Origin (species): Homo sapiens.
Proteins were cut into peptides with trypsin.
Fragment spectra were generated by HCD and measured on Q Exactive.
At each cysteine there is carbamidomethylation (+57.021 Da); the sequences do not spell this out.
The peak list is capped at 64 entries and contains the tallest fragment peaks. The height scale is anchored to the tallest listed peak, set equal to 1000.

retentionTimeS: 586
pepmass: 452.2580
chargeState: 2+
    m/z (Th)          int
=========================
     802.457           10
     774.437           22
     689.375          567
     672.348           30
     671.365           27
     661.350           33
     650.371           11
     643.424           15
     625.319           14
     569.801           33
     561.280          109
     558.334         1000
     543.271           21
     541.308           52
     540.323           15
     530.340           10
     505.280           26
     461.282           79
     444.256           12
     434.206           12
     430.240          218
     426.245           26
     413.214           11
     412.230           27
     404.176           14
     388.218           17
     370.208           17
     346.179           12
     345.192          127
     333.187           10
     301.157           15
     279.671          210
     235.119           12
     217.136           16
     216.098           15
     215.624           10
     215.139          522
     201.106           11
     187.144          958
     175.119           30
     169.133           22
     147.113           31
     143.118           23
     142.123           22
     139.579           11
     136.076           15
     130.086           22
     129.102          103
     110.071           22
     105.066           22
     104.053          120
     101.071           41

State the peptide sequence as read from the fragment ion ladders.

Neutral mass 902.501 Da (precursor m/z 452.2580, 2+).

y ladder, read from the C-terminal end, beginning with water plus a proton (19.018):
y1 147.113: +128.095 = K
y? 461.282: +314.169 = tentatively K + W, order unknown
y? 558.334: +97.052 = P
y? 689.375: +131.041 = M
y? 802.457: +113.082 = L/I
Last y -> MH+ (whole peptide): 101.05 = T

Beginning at a proton (1.007), read the b ions from the N-terminus:
b2 215.139: +214.132 = tentatively L/I + T, order unknown
b3 346.179: +131.040 = M

The steps fix TLMP<gap 314.169>K, where a mass stands for residues that they leave open. Each L may be isoleucine.

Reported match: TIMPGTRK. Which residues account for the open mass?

GTR accounts for the 314.169 gap (calc. 314.170).
The whole peptide comes to 902.501 Da, against 902.501 measured.

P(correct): 0.99
Peak identities: 104.053 (immonium M) | 129.102 (y1-H2O) | 130.086 (y1-NH3) | 147.113 (y1) | 187.144 (a2) | 215.139 (b2) | 279.671 (y5++) | 345.192 (y6++) | 346.179 (b3) | 412.230 (internal PGTR) | 444.256 (y4-NH3) | 461.282 (y4) | 540.323 (y5-H2O) | 541.308 (y5-NH3) | 558.334 (y5) | 671.365 (y6-H2O) | 672.348 (y6-NH3) | 689.375 (y6) | 802.457 (y7)